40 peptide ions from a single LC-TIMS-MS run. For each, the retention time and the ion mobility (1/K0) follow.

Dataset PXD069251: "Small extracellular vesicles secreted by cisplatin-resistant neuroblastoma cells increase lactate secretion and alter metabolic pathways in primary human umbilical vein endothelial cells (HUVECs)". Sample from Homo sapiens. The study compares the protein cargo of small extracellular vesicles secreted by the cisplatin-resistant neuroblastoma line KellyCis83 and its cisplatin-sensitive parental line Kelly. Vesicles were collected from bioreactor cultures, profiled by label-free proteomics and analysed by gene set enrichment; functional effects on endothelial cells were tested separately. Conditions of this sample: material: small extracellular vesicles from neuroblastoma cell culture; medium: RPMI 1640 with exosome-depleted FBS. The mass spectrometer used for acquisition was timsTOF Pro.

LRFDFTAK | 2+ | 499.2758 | 24.9 min | 0.866
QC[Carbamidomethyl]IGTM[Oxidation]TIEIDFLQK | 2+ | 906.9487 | 43.3 min | 1.135
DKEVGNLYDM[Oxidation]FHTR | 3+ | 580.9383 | 23.7 min | 0.865
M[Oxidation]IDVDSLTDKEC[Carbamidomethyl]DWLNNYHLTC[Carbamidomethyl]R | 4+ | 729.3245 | 41.2 min | 0.955
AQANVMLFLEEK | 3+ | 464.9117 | 32.9 min | 0.777
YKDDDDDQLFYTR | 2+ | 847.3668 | 23.6 min | 1.058
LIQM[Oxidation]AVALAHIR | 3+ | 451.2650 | 28.7 min | 0.798
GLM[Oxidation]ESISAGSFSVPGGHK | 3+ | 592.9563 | 26.6 min | 0.876
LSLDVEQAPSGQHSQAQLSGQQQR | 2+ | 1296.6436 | 23.1 min | 1.251
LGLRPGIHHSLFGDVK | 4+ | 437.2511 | 23.7 min | 0.821
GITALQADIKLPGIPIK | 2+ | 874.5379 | 45.2 min | 1.170
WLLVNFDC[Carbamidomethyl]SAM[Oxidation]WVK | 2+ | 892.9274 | 52.1 min | 1.129
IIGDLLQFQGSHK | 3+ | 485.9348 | 33.4 min | 0.805
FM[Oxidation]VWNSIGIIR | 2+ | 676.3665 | 44.6 min | 0.960
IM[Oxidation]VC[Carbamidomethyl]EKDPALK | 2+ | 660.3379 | 16.2 min | 0.972
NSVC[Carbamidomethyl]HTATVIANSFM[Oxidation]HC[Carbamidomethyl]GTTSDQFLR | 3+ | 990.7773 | 35.4 min | 1.048
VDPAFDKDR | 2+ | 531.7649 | 11.2 min | 0.866
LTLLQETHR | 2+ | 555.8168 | 18.6 min | 0.907
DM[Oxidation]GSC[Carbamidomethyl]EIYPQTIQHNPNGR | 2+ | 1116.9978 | 20.1 min | 1.178
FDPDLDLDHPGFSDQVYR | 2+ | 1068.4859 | 37.9 min | 1.203
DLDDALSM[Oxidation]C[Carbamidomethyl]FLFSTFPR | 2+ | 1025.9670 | 58.0 min | 1.164
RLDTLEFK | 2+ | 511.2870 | 21.1 min | 0.871
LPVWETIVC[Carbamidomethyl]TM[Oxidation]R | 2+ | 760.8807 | 41.8 min | 1.010
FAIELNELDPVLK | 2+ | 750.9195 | 50.9 min | 1.018
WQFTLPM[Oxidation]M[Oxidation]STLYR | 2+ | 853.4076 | 43.6 min | 1.082
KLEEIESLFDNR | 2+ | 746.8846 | 35.7 min | 1.027
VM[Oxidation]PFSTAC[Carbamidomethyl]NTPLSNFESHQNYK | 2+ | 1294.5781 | 33.4 min | 1.282
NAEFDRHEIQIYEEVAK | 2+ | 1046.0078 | 29.6 min | 1.187
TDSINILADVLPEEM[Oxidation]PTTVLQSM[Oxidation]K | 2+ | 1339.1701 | 52.8 min | 1.364
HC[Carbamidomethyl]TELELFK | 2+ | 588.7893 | 24.8 min | 0.928
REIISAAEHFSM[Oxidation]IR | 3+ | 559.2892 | 24.6 min | 0.879
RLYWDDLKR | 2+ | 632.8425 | 20.6 min | 0.948
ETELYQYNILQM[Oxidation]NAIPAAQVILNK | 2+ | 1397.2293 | 52.3 min | 1.380
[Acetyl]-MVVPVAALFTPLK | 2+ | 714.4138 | 51.1 min | 1.016
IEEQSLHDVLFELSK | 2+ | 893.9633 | 42.2 min | 1.147
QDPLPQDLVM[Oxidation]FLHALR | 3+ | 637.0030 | 56.5 min | 0.916
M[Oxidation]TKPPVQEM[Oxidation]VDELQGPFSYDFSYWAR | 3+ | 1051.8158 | 49.0 min | 1.063
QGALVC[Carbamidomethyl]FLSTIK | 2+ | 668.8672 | 46.1 min | 0.983
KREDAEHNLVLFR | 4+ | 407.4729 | 18.9 min | 0.768
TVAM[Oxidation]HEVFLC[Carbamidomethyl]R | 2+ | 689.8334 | 18.8 min | 0.981